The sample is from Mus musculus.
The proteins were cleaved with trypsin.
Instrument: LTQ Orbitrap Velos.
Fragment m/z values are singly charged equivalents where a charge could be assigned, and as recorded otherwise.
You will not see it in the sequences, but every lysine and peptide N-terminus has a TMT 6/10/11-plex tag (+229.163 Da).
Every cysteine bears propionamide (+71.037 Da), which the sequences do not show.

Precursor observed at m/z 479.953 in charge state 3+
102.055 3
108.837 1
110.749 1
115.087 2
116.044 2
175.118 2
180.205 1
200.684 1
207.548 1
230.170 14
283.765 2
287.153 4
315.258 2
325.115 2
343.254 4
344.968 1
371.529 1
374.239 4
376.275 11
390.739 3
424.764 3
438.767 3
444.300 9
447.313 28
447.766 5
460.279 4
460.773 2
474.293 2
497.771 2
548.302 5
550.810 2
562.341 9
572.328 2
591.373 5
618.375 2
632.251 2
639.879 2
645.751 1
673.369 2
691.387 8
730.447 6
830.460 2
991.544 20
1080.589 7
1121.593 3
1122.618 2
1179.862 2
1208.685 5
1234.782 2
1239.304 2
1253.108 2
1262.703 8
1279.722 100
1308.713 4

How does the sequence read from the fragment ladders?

Taking the precursor at m/z 479.953 with its charge of 3+, we get a neutral mass of 1436.837 Da.

y series, C-terminal residue first, counted from water plus a proton (19.018):
y1 376.275: +357.257 = K(+229.16)
y2 447.313: +71.038 = A
y3 562.341: +115.028 = a mass that would fit D
y4 691.387: +129.046 = E
From the last y ion to the intact peptide (MH+): 746.46 = unidentified residues

With a proton (1.007) as the starting point, the b ladder from the N-terminus reads:
b1 343.254: +342.247 = L/I with the terminal +229.16
b2 444.300: +101.046 = T
b3 591.373: +147.073 = F
b? 991.544: +400.171 = unidentified residues
Gap between the last b ion and the whole peptide (MH+, less water): 428.29 = maybe A + K(+229.16); order not shown

b 591.373 plus y 691.387 differs from the neutral mass plus two protons by 156.09 = R

Reading, N- to C-terminus: LTFRE<gap 115.028>AK (unresolved stretches are given as masses). L stands for leucine or isoleucine, which have the same mass.

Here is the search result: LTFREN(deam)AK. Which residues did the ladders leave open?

The gap of 115.028 is N(deam), calculated 115.027.
The whole peptide comes to 1436.839 Da, against 1436.837 measured.

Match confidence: 0.99
Fragment matches: y1 376.275; y2 447.313; y3 562.341; y4 691.387; y6++ 497.771; y7++ 548.302; b1 343.254; b2 444.300; b3 591.373; b4++ 374.239; b5++ 438.767; b6 991.544; y4-H2O 673.369; y5-NH3 830.460; b4-NH3 730.447; a1 315.258; Imm-E 102.055; whole tag 230.170